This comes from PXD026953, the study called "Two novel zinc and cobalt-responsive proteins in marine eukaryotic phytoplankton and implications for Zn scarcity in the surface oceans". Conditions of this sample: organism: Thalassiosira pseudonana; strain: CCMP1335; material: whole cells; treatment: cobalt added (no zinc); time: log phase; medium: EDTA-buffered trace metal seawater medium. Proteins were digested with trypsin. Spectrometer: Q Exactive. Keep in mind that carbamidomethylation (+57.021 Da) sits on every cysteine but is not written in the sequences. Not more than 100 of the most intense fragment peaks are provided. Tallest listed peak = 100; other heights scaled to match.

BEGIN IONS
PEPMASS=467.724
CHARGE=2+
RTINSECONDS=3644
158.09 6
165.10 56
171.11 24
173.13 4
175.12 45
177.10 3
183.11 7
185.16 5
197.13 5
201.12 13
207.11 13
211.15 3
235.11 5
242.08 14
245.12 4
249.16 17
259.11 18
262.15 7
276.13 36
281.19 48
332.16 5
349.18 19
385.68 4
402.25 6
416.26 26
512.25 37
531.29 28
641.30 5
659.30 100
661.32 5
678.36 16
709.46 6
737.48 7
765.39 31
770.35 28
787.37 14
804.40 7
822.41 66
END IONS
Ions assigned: 158.09 [y1-NH3], 175.12 [y1], 245.12 [y2-NH3], 259.11 [b2-NH3], 262.15 [y2], 276.13 [b2], 332.16 [y3-NH3], 349.18 [y3], 385.68 [y6-NH3²⁺], 512.25 [y4], 641.30 [y5-H2O], 770.35 [y6-NH3], 787.37 [y6]
Leading candidate: FQFYSSR, 99%
Modifications: none
Chemical formula: C44H59N11O12
Theoretical neutral mass: 933.4345 Da
Cleavages seen: 6 of 6
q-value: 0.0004
Measured neutral mass: 933.433 Da
Residues whose order the peaks leave open: none